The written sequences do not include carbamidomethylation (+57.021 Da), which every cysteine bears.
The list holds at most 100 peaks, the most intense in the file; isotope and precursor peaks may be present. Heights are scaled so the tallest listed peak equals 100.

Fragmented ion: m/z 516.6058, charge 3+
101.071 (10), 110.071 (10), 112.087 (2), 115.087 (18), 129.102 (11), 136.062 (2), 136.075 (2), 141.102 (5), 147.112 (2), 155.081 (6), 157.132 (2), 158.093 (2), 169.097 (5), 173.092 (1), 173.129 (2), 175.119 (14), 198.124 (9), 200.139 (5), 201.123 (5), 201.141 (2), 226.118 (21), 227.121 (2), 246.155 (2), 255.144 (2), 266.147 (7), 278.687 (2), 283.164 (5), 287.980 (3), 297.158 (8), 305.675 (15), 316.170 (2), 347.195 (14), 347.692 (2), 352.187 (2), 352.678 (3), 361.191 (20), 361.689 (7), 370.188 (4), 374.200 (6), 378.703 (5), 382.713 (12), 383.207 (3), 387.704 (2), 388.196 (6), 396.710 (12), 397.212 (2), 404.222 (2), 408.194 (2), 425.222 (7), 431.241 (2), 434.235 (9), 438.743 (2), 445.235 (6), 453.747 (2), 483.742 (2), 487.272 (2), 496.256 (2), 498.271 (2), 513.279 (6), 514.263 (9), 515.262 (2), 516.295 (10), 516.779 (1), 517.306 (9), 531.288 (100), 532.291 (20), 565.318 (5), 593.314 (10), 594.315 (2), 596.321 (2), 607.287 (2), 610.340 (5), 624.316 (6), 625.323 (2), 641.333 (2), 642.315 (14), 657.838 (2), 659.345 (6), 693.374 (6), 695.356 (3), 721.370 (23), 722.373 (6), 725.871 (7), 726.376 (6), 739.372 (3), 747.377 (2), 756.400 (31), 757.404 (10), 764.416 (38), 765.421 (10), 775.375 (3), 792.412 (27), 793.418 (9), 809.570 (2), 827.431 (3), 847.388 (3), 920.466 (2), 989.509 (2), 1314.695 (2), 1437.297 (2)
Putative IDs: {"PGNRPAQAPQPSTAR": "confident"}
Mods: none | Monoisotopic mass: 1546.7964 Da | Error: -0.6 ppm | Intensity explained: 73% | Bond coverage: 11 of 14 | Source protein: Transcription factor RfeG (NCU01938, V5IRE0) | Position in protein: 5-19 | Taxon: Neurospora crassa | Measured neutral mass: 1546.796 Da | Residues the ladder does not order: N3-R4, P5-A6, S12-T13
Fragment ions: 101.071 = imm Q | 112.087 = imm R-NH3 | 141.102 = int PA-CO | 155.081 = b2 | 158.093 = y1-NH3 | 169.097 = int PA | 173.092 = int TA | 175.119 = y1 | 198.124 = int PQ-CO | 226.118 = int PQ | 227.121 = int PQ M+1 | 246.155 = y2 | 266.147 = y5(2+) | 297.158 = b6(2+) | 352.187 = b7-H2O(2+) | 352.678 = b7-NH3(2+) | 361.191 = b7(2+) | 361.689 = b7(2+) M+1 | 370.188 = y7-NH3(2+) | 378.703 = y7(2+) | 387.704 = b8-H2O(2+) | 388.196 = b8-NH3(2+) | 396.710 = b8(2+) | 397.212 = b8(2+) M+1 | 408.194 = b4-NH3 | 425.222 = b4 | 434.235 = y4 | 445.235 = b9(2+) | 513.279 = y5-H2O | 514.263 = y5-NH3 | 515.262 = y5-NH3 M+1 | 531.288 = y5 | 532.291 = y5 M+1 | 565.318 = a6 | 593.314 = b6 | 594.315 = b6 M+1 | 641.333 = y6-H2O | 642.315 = y6-NH3 | 659.345 = y6 | 693.374 = a7 | 721.370 = b7 | 722.373 = b7 M+1 | 725.871 = y14(2+) | 726.376 = y14(2+) M+1 | 739.372 = y7-NH3 | 756.400 = y7 | 757.404 = y7 M+1 | 764.416 = a8 | 765.421 = a8 M+1 | 775.375 = b8-NH3 | 792.412 = b8 | 793.418 = b8 M+1 | 827.431 = y8

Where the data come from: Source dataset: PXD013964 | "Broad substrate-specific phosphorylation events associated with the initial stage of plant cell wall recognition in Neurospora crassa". The sample is from Neurospora crassa. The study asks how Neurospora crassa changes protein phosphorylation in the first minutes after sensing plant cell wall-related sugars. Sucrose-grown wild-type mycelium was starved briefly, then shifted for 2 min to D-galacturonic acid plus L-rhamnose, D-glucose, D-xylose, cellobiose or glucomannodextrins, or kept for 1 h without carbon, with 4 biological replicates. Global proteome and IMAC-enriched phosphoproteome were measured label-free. Experimental condition: strain: FGSC 2489; genotype: wild type; medium: Vogel's salts, pre-grown on 2% sucrose; treatment: glucomannodextrins; dose: 2 mM; time: 2 minute. The protease used was trypsin. The mass spectrometer used for acquisition was Q Exactive.